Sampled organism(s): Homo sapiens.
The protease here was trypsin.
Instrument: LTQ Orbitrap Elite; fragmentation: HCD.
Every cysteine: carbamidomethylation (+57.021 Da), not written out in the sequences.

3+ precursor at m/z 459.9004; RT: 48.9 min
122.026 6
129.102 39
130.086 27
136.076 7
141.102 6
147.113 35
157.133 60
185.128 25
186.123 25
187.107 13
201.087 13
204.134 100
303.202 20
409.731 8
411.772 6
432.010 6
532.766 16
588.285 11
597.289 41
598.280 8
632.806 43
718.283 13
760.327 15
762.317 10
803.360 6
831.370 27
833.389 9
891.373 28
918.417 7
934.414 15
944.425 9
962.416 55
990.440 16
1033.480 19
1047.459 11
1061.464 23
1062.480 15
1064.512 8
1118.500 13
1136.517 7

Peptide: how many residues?
It contains 12 residues.

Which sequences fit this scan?
LAEMDRDLMVGK (0.99)

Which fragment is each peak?
129.102 y1-H2O, 130.086 y1-NH3, 147.113 y1, 157.133 a2, 185.128 b2, 186.123 y2-H2O, 187.107 y2-NH3, 201.087 AE internal, 204.134 y2, 303.202 y3, 409.731 y7 2+, 532.766 y9 2+, 588.285 y10-H2O 2+, 597.289 y10 2+, 632.806 y11 2+, 831.370 b7, 1064.512 y9

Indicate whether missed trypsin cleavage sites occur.
The chain stayed uncut after R6, which makes 1.

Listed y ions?
y1, y2, y3, y7, y9, y10 and y11.